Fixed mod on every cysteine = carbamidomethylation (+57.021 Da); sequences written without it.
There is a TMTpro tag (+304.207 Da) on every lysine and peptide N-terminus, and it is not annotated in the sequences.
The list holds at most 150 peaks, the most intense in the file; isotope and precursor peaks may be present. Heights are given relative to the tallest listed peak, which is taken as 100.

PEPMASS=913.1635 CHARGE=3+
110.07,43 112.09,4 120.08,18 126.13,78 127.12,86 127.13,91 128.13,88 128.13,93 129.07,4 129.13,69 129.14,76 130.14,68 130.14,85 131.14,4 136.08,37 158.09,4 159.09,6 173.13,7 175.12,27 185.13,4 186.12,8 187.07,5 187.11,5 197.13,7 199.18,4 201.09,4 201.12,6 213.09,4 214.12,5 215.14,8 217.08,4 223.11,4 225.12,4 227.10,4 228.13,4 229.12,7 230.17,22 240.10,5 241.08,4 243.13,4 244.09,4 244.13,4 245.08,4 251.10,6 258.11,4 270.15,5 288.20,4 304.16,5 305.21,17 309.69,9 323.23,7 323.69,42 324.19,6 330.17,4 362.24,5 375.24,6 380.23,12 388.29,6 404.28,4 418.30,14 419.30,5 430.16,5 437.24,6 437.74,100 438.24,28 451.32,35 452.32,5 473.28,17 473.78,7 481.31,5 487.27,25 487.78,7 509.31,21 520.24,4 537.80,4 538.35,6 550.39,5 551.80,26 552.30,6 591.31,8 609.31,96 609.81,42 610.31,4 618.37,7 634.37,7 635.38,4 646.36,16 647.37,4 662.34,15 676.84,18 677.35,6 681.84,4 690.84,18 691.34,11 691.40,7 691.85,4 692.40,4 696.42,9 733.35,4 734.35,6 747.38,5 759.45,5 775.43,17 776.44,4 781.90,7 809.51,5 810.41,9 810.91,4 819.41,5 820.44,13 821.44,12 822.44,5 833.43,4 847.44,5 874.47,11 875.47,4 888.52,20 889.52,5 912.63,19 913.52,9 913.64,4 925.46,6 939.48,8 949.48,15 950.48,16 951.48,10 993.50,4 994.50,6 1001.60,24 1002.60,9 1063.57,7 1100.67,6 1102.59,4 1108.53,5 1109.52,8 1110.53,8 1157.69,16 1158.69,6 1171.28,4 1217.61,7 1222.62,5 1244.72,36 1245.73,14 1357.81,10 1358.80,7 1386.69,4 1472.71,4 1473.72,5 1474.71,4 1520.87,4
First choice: GFHLDVEDYLSGVLILASELSR - 99%
Elemental formula: C118[13C]7H198N28[15N]2O38; Calculated monoisotopic mass: 2736.4659 Da; Intensity explained: 77%; Bonds covered: 19 of 21; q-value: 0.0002; Taxon: Homo sapiens; Neutral mass: 2736.469 Da
Peak labels: b5++ = 437.74, b8++ = 609.31, reporter = 128.13, reporter = 127.13, reporter = 128.13, reporter = 127.12, reporter = 130.14, reporter = 126.13, reporter = 129.14, reporter = 129.13, reporter = 130.14, imm(H) = 110.07, b3++ = 323.69, b8++ 13C = 609.81, imm(Y) = 136.08, y12 = 1244.72, b5++ 13C = 438.24, y1 = 175.12, b7++ = 551.80, b6++ = 487.27, y9 = 1001.60, b2 = 509.31, y8 = 888.52, imm(F) = 120.08, b9++ = 690.84, y7 = 775.43, whole tag = 305.21, y11 = 1157.69, b3 = 646.36, y6 = 662.34, y12 13C = 1245.73, b4++ = 380.23, b9++ 13C = 691.34, b5 = 874.47, y13 = 1357.81, y9 13C = 1002.60, b12-H2O++ = 810.41, y5 = 591.31, int(EL-CO) = 215.14, y13 13C = 1358.80, b8 = 1217.61, b6++ 13C = 487.78, b11-H2O++ = 781.90, int(LD) = 229.12, a3 = 618.37, int(LS-CO) = 173.13, y10 = 1100.67, b3++ 13C = 324.19, b7++ 13C = 552.30, y11 13C = 1158.69, int(LS) = 201.12, y3 = 375.24, b12++ = 819.41, b10++ = 747.38, b1 = 362.24, b4 = 759.45, y8 13C = 889.52, a2 = 481.31, reporter = 131.14, y7 13C = 776.44, b8++ 13C2 = 610.31, y1-NH3 = 158.09, int(EL-H2O) = 225.12, b3 13C = 647.37, int(EL) = 243.13, y14 = 1520.87, int(SE) = 217.08, b7 = 1102.59, int(LA) = 185.13, int(SEL) = 330.17, imm(R-NH3) = 112.09, b9-H2O++ = 681.84, y4-NH3++ = 244.13, int(ED) = 245.08, b9++ 13C2 = 691.85, b5 13C = 875.47, b12-H2O++ 13C = 810.91
Looks chimeric with: ISEGEELTVSYIDFLNVSEER, charge 3, m/z 911.80; its peaks: y2 = 304.16, y4 = 520.24, b3 = 634.37, b4 = 691.40, y6 = 733.35, b5 = 820.44, b6 = 949.48, y8 = 993.50, y9 = 1108.53

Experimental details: Species of origin: Homo sapiens. Protein cleavage by trypsin. Precursors were fragmented using HCD; instrument: Orbitrap Exploris 480.